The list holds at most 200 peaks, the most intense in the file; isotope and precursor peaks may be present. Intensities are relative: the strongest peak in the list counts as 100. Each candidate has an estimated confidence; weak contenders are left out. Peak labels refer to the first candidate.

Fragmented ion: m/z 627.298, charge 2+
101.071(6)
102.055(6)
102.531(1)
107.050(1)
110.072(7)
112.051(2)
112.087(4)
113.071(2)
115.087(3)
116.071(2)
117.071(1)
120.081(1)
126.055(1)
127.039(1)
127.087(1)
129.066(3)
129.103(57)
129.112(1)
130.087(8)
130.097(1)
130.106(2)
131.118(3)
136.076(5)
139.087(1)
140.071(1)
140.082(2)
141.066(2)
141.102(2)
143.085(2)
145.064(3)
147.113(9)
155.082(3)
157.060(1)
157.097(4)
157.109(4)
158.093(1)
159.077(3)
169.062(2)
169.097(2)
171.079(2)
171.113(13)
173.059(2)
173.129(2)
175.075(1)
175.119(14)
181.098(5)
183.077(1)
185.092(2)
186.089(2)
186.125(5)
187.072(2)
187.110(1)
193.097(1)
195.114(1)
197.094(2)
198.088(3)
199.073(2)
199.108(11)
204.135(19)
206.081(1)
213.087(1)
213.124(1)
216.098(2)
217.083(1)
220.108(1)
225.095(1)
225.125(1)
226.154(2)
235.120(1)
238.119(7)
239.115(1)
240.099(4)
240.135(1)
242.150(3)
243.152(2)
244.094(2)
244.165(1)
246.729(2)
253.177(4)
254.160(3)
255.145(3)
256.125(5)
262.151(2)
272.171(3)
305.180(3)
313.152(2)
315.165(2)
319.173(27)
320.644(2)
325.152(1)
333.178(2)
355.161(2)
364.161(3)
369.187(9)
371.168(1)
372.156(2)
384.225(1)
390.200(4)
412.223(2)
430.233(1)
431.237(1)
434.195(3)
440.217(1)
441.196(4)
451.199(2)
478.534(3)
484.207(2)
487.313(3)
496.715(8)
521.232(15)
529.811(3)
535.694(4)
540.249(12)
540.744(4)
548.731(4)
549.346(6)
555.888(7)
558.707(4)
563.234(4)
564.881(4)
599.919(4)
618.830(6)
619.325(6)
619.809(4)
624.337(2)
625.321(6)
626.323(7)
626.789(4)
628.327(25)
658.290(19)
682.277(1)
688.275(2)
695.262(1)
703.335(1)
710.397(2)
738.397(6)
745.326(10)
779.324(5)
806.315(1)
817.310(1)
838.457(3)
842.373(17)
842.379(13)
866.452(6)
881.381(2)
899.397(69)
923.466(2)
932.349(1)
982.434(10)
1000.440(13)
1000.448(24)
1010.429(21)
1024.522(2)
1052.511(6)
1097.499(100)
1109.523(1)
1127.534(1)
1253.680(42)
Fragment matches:
m/z 110.072: imm H
m/z 112.087: imm R-NH3
m/z 127.087: internal GP-CO
m/z 129.103: a2
m/z 139.087: b2-H2O
m/z 141.066: internal TG-H2O
m/z 155.082: internal GP
m/z 157.097: b2
m/z 157.109: y1-H2O
m/z 158.093: y1-NH3
m/z 159.077: internal TG
m/z 171.113: internal PT-CO
m/z 175.119: y1
m/z 181.098: internal PT-H2O
m/z 185.092: internal PS
m/z 199.108: internal PT
m/z 226.154: a3
m/z 319.173: y3
m/z 320.644: y6-H2O(2+)
m/z 364.161: y7-H2O(2+)
m/z 384.225: a5
m/z 412.223: b5
m/z 434.195: y4
m/z 440.217: internal PTGPS
m/z 441.196: y9-H2O(2+)
m/z 521.232: y5
m/z 540.249: b12(2+)
m/z 658.290: y6
m/z 745.326: y7
m/z 842.373: y8
m/z 881.381: y9-H2O
m/z 899.397: y9
m/z 982.434: y10-H2O
m/z 1000.440: y10
m/z 1097.499: y11
Leading candidate: GVPTGPSHSDSGR (almost certain)
Mods: none; Elemental formula: C50H80N18O20; Intensity explained: 49%; Cleavages seen: 10 of 12; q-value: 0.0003; From protein: Leucine zipper putative tumor suppressor 2 (LZTS2, Q9BRK4); Position in protein: 263-275; Organism: Homo sapiens; Observed mass: 1252.581 Da

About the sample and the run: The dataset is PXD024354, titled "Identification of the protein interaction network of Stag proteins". Taxon: Homo sapiens. Proteolysis: trypsin. The instrument was Q Exactive. Fragment m/z values are singly charged equivalents where a charge could be assigned, and as recorded otherwise.